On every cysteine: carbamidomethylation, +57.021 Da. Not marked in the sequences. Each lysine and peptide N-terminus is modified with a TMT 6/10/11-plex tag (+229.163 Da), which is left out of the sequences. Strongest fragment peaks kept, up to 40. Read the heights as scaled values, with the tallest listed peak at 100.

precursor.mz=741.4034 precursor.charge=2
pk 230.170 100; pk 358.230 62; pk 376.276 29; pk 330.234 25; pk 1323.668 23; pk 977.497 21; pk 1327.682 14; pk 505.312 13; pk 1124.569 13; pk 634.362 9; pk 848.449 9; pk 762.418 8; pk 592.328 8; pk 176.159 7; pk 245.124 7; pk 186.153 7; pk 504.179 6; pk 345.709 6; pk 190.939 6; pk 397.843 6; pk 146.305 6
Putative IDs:
#1 QFSQQEEK (prob. 0.99)
PTMs: only the fixed ones | Chemical formula: C59[13C]8H106N14[15N]2O21 | Precursor mass error: -0.3 ppm | Backbone bonds with an ion: 6 of 7 | Precursor neutral mass: 1480.792 Da | Order not fixed by the main ion series: F2-S3
Annotation:
- intact tag, 230.170
- a1, 330.234
- b1, 358.230
- y1, 376.276
- y2, 505.312
- b3, 592.328
- y3, 634.362
- y4, 762.418
- b5, 848.449
- b6, 977.497
- y7, 1124.569

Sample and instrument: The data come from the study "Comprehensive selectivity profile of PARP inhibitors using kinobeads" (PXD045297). Sample origin: Homo sapiens. The sample: material: lysate mix of HEK293, K-562, HepG2 cells and placenta; method: kinobeads pull-down, TMT labelled. Digestion enzyme: trypsin.